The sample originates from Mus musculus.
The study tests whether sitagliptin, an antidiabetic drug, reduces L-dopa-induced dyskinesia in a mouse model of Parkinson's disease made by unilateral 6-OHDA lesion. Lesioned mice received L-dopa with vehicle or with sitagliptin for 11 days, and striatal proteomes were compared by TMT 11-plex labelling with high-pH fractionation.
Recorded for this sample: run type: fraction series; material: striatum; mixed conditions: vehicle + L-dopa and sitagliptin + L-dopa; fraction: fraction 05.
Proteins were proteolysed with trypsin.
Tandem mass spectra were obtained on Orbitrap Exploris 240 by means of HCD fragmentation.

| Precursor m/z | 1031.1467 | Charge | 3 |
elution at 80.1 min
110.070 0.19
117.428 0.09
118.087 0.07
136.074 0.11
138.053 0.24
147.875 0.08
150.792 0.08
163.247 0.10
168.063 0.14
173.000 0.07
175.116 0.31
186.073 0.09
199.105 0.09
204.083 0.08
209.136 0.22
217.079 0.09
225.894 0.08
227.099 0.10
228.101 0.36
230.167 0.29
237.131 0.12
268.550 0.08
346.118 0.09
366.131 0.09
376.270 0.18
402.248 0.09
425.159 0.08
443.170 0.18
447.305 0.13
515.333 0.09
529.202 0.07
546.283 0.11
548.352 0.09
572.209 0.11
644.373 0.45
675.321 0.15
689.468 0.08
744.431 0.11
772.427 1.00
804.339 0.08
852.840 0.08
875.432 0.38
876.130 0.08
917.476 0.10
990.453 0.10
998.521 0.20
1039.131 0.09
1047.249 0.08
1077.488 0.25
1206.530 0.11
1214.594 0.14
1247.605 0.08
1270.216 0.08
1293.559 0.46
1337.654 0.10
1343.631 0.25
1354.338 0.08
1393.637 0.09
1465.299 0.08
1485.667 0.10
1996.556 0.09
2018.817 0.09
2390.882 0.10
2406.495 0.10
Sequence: [TMT6plex]-ATLEQPETDEVEQVSESN[Deamidated]SIEELER
ID confidence: 0.99
Other possibilities: none in contention
Modifications: a TMT 6/10/11-plex tag on the N-terminus and deamidation on N18
Calculated mass: 3090.4567 Da
Precursor mass error: -12.4 ppm
Bond coverage: 15 of 24
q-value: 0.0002
From protein: STE20-like serine/threonine-protein kinase (Slk, O54988)
Residues: 629-653
Residues whose order the peaks leave open: A1-T2, P6-E7, T8-D9, V11-V14, S19-I20, E22-E24
Fragment ions: 175.116: y1+, 199.105: int. PE-CO, 217.079: int. TD, 227.099: int. PE, 230.167: cleaved tag, 346.118: int. ETD, 402.248: b2+, 443.170: int. PETD, 515.333: b3+, 546.283: y4+, 572.209: int. PETDE, 644.373: b4+, 675.321: y5+, 744.431: a5+, 772.427: b5+, 875.432: y7+, 990.453: y8+, 998.521: b7+, 1077.488: y9+, 1206.530: y10+, 1214.594: b9+, 1293.559: y11+, 1343.631: b10+